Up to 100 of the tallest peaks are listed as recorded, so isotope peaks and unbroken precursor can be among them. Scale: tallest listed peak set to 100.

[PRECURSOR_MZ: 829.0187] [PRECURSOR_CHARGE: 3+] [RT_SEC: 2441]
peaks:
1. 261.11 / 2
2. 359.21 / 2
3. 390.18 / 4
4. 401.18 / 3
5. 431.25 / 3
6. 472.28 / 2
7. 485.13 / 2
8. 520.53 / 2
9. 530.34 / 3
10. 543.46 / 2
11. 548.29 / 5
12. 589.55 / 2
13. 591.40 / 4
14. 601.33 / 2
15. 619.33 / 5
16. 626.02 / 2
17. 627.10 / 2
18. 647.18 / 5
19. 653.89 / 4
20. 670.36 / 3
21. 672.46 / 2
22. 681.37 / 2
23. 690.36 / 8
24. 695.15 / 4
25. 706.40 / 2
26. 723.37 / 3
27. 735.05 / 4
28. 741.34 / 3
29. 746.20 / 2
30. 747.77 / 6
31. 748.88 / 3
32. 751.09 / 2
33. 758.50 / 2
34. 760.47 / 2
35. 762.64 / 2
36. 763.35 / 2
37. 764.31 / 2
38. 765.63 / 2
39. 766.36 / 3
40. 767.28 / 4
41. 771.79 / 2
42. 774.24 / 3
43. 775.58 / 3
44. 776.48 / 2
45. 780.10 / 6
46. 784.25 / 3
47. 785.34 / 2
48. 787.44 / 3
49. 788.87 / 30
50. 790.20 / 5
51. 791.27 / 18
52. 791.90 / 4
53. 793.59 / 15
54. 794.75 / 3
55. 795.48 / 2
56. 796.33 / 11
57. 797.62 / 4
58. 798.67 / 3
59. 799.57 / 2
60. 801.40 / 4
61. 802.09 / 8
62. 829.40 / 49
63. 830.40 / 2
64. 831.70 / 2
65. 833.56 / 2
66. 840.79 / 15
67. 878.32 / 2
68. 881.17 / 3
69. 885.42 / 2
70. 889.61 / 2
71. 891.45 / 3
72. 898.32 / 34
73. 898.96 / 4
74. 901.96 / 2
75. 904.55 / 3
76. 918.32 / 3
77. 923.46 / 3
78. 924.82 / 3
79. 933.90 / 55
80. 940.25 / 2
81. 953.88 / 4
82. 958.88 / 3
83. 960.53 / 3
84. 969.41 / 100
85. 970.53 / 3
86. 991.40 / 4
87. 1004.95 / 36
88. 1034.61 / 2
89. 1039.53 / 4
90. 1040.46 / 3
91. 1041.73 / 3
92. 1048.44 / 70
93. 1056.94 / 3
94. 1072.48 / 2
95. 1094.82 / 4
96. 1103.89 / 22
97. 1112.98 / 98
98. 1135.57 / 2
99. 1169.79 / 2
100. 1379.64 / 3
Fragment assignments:
mz,ion
969.41,y18 2+
1112.98,y21 2+
1048.44,y20 2+
933.90,y17 2+
1004.95,y19 2+
898.32,y16 2+
788.87,b15-H2O 2+
1103.89,y21-H2O 2+
791.27,y14 2+
840.79,y15 2+
690.36,b7
747.77,y13 2+
619.33,b6
548.29,b5
390.18,b3
991.40,b10
1379.64,y12
891.45,y8
431.25,y4
904.55,b9
601.33,b6-H2O
1135.57,y10
261.11,b2
Proposed peptides:
* FLESAAADVSDEDEDEDTDGRAK (99%)
From protein: Striatin (Strn, O55106); Measured neutral mass: 2484.034 Da

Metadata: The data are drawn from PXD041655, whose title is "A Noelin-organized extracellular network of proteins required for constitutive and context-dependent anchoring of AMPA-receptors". The study covers Mus musculus and Rattus norvegicus. The protein sample was treated with trypsin for digestion. Frag. method: CID. Fragment masses are of low resolution, good to about 0.5 m/z.